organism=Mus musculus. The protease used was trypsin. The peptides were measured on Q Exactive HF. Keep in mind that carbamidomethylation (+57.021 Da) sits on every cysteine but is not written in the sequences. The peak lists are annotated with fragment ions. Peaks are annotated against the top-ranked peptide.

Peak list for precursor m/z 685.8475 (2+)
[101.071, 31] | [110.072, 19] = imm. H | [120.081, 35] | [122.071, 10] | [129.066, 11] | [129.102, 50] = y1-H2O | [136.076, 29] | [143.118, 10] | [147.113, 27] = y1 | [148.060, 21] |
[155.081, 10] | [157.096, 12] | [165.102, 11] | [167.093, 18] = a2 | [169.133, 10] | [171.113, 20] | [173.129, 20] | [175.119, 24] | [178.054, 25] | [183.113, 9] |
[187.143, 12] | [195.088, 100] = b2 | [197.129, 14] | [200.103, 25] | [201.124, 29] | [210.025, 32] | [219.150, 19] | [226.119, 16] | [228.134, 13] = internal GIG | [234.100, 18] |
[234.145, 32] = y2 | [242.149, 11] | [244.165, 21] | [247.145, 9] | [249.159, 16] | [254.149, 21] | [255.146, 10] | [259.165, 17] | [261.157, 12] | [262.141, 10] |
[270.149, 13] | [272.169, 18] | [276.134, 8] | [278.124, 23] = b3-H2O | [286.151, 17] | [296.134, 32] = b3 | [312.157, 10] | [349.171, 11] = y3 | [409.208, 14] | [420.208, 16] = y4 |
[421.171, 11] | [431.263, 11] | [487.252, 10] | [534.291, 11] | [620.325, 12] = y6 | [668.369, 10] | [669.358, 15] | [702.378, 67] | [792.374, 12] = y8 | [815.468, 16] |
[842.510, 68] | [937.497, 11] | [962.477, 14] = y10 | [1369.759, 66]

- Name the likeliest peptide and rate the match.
  1) GHTIGIGDSIADSK 99%

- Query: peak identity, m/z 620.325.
  That peak, m/z 620.325, is y6: the last 6 residues (SIADSK), charge 1+.

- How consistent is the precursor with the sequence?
  Compared with the calculated m/z (685.8492), the error amounts to -2.4 ppm.

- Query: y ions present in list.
  y1, y2, y3, y4, y6, y8 and y10.